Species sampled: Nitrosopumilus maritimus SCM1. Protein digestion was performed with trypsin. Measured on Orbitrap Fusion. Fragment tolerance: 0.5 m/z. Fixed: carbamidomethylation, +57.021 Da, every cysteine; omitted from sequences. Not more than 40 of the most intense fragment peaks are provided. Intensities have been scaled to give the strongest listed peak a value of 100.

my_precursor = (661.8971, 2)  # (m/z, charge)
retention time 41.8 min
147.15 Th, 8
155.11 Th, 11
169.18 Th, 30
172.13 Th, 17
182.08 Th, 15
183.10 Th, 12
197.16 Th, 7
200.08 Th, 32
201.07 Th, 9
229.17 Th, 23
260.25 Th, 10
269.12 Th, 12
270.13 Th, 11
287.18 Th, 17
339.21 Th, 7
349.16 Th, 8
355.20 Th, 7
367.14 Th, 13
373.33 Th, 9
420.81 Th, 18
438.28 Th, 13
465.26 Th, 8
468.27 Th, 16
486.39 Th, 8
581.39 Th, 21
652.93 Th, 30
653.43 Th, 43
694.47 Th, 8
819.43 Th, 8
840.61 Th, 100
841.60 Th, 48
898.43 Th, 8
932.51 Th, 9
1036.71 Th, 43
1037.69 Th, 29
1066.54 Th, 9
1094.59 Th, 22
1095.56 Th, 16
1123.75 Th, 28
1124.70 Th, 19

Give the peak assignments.
147.15 y1 | 260.25 y2 | 373.33 y3 | 486.39 y4 | 840.61 y7 | 420.81 y7++ | 1036.71 y9 | 1123.75 y10 | 200.08 b2 | 287.18 b3 | 355.20 y3-H2O | 182.08 b2-H2O | 269.12 b3-H2O | 367.14 b4-NH3 | 465.26 b5-H2O | 819.43 b8-H2O | 932.51 b9-H2O | 172.13 a2 | 652.93 precursor-H2O++ | 841.60 y7 M+1 | 1037.69 y9 M+1 | 1124.70 y10 M+1

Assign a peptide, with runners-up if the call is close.
QASPVPAWIILK [99%]

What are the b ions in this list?
b2 and b3.

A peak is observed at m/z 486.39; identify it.
The peak at m/z 486.39 is assigned to y4, which represents the last 4 residues (IILK), charge 1+.

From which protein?
Large ribosomal subunit protein eL39 (rpl39e, A9A1I1), residues 19 to 30.